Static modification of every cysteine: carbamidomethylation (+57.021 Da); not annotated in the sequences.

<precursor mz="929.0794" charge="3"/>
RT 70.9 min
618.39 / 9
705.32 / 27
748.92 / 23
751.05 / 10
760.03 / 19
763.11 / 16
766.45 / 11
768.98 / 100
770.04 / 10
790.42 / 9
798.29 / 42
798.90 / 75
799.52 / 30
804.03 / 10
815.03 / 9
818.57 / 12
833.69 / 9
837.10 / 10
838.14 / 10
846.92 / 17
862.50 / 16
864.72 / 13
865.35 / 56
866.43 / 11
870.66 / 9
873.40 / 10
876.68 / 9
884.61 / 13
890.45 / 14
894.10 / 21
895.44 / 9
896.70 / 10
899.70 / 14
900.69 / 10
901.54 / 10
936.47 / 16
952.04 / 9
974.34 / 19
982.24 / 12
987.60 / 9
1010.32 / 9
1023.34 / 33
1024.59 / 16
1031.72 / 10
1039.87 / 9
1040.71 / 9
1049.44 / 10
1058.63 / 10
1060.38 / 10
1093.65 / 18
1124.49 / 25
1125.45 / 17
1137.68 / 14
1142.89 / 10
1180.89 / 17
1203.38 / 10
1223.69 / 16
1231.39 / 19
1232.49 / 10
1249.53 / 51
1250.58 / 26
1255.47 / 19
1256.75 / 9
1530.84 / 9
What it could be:
1) FENGAFTYYGVPAIMTSACSDNDVR, 99%
PTMs: only the fixed ones
Formula: C121H177N31O41S2
Share of listed intensity explained: 39%
Bonds covered: 12 of 24
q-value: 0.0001
Neutral mass: 2784.216 Da
Order taken from the database: F1-F6, T7-Y9, P12-I14, D21-D23, V24-R25
Peaks accounted for:
618.39 y(5)
705.32 y(6)
768.98 y(14)²⁺
818.57 y(15)²⁺
846.92 y(16)²⁺
865.35 y(7)
866.43 y(7) M+1
936.47 y(8)
1023.34 y(9)
1060.38 y(19)²⁺
1124.49 y(10)
1125.45 y(10) M+1
1249.53 b(11)
1250.58 b(11) M+1
1255.47 y(11)
1256.75 b(23)²⁺

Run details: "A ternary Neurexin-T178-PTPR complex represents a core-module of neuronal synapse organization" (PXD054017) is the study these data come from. The study covers Mus musculus and Rattus norvegicus. The protein sample was treated with trypsin for digestion. Fragmentation: CID. MS2 resolution: low (0.5 m/z tolerance).